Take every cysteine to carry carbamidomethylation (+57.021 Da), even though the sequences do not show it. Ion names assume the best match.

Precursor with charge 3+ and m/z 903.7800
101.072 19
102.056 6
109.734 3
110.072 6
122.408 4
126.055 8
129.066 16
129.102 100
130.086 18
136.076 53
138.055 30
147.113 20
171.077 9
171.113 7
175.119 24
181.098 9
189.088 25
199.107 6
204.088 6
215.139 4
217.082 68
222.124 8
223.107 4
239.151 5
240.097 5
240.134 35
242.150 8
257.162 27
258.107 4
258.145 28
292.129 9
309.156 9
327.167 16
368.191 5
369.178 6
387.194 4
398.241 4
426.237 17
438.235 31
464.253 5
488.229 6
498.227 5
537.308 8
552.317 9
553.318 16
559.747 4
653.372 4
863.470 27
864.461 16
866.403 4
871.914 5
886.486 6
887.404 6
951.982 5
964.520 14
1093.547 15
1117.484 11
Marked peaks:
imm Q	101.072
imm E	102.056
y1-H2O	129.102
y1-NH3	130.086
imm Y	136.076
y1	147.113
internal-IG	171.113
internal-TP-H2O	181.098
a2	189.088
internal-TP	199.107
b2	217.082
internal-QE-H2O	240.097
internal-LQ	242.150
y2-H2O	257.162
internal-QE	258.107
y2-NH3	258.145
internal-YQ	292.129
internal-PTQ-H2O	309.156
internal-PTQ	327.167
b4-H2O	369.178
b4	387.194
internal-PTQV	426.237
y3	438.235
b5-H2O	498.227
y4	537.308
y7	863.470
b8	887.404
y8	964.520
y9	1093.547
b10	1117.484
Interpretation: SEIGEKQDTELQEKETPTQVYQK at M+1
Probability correct: 0.85
Mods: none; Molecular formula: C115H186N30O45; Theoretical neutral mass: 2707.3188 Da; Intensity explained: 70%; Protein: Centrosomal protein of 170 kDa (CEP170, Q5SW79); Protein positions: 667-689; Organism: Homo sapiens; Order not shown by the fragments: S1-E2, I3-G4, E5-D8, T9-E10, L11-K14, P17-Q19, Y21-Q22

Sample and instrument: Species sampled: Homo sapiens. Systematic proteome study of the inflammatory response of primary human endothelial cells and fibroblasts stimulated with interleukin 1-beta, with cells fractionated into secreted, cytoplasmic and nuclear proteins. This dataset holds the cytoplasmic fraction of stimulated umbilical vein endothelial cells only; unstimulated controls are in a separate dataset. Recorded for this sample: strain: HUVEC (primary human umbilical vein endothelial cells); material: endothelial cells; treatment: interleukin 1-beta; extract: cytoplasmic fraction; method: Q Exactive, data-dependent acquisition, label-free. Digest: trypsin. Fragmented by HCD.